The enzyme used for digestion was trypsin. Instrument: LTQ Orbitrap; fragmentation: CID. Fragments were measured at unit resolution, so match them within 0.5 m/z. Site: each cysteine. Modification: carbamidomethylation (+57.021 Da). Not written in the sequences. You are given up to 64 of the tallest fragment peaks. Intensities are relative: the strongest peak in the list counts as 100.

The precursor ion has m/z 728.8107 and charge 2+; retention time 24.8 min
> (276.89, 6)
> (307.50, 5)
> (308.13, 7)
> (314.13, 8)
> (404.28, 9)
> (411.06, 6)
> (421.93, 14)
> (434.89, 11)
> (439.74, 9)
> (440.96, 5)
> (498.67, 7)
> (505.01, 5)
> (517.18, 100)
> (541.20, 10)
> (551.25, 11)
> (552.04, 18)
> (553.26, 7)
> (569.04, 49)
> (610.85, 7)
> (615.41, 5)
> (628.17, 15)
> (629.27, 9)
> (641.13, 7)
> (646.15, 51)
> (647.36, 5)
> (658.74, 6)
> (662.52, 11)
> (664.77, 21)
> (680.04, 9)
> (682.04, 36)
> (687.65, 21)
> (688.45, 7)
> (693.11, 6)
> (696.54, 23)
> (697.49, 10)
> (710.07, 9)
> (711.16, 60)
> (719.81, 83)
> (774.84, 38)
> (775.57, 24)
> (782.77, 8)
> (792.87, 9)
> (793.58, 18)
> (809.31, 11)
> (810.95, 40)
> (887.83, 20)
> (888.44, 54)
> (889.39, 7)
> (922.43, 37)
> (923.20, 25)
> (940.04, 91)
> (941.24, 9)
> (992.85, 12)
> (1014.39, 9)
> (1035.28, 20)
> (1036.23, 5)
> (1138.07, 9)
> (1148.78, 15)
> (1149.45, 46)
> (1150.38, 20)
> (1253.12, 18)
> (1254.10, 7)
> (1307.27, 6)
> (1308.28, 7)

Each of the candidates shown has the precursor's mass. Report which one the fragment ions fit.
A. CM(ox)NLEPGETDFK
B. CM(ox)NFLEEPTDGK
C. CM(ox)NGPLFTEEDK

Answer: B (CM(ox)NFLEEPTDGK).

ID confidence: 99%
Peaks accounted for: 308.13 -> b2, 421.93 -> b3, 517.18 -> y5, 541.20 -> a4, 552.04 -> b4-17, 569.04 -> b4, 628.17 -> y6-18, 646.15 -> y6, 682.04 -> b5, 719.81 -> precursor-18^2, 810.95 -> b6, 888.44 -> y8, 889.39 -> y8 M+1, 940.04 -> b7, 941.24 -> b7 M+1, 1035.28 -> y9, 1036.23 -> y9 M+1, 1138.07 -> b9, 1149.45 -> y10, 1150.38 -> y10 M+1, 1253.12 -> b10, 1254.10 -> b10 M+1